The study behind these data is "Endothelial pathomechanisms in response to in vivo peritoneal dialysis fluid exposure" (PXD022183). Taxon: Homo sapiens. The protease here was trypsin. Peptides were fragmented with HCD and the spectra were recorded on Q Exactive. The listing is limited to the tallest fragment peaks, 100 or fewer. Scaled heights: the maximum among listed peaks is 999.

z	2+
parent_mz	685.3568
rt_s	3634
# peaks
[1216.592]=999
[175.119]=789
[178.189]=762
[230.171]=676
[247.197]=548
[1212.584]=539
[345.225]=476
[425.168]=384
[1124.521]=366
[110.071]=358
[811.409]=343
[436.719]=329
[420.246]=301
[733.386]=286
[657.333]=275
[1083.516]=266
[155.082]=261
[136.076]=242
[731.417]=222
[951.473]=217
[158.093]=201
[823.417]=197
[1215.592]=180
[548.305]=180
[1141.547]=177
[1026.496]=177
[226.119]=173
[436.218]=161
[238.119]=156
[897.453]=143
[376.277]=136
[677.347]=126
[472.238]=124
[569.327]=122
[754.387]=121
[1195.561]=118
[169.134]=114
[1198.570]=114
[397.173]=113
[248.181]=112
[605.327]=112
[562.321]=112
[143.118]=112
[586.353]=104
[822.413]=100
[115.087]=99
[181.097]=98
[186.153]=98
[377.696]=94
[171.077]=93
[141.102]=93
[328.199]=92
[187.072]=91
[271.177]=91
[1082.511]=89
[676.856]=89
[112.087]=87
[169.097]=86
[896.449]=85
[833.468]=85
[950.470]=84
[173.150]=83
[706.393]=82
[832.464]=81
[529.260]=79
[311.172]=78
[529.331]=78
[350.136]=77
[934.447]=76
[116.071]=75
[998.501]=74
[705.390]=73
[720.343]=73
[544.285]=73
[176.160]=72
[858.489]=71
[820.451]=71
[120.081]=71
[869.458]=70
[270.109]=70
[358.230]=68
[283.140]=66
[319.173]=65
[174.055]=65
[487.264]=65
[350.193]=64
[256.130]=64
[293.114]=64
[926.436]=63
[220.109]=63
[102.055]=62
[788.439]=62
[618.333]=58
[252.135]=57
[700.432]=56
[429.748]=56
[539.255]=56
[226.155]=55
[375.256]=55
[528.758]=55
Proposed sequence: (+229.16)-W(+3.99)QGQYEGLR
How sure: fairly high
Error: +0.1 ppm | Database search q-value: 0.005 | Taxon: Homo sapiens | Neutral mass: 1368.699 Da | Order taken from the database: none
Annotation: y1 (175.119), y3 (345.225), y5²⁺ (319.173), y7 (822.413), y8 (950.470), b1 (420.246), b2 (548.305), b3 (605.327), b4 (733.386), b5 (896.449), b7 (1082.511), y1-NH3 (158.093), y2-NH3 (271.177), y3-NH3 (328.199), a4 (705.390), internal-YEG (350.136), imm. E (102.055), imm. R-NH3 (112.087), imm. Y (136.076), whole tag (230.171)